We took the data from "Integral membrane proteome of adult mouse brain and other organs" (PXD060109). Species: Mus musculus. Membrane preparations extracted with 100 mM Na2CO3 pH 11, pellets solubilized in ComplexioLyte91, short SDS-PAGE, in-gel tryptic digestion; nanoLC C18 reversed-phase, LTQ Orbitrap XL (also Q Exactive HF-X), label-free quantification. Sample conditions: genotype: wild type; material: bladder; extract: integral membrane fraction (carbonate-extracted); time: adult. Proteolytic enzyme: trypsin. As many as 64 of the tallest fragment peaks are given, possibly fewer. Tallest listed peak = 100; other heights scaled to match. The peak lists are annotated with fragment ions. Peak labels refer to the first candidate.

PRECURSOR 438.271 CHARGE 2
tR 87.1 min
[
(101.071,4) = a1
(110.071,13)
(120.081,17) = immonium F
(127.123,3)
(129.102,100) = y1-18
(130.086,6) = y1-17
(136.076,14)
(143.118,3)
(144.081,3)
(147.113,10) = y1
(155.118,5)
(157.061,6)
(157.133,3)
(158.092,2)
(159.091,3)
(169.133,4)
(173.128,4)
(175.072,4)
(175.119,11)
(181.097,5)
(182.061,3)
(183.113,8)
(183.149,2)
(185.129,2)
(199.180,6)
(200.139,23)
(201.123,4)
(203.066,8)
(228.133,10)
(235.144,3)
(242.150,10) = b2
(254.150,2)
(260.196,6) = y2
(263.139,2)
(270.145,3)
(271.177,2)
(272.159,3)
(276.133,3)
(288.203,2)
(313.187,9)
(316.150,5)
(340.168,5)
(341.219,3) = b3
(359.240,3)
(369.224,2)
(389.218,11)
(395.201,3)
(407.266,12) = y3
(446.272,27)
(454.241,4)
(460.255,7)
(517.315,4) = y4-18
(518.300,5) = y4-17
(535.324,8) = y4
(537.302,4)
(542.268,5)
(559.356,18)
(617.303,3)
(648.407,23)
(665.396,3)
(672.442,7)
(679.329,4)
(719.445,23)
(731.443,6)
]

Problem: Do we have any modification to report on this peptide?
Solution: None to report.

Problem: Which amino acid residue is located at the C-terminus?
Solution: Lysine, K.

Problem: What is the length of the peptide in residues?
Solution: 7 residues long.

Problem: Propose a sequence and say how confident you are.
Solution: QLVQFIK
Match confidence: almost certain
Probable co-eluting peptide: SDLLSAIR, 2+, precursor 437.75. Ions: y1 175.119, b2 203.066, y2 288.203, b3 316.150, y3 359.240, y4 446.272, y5 559.356, y6 672.442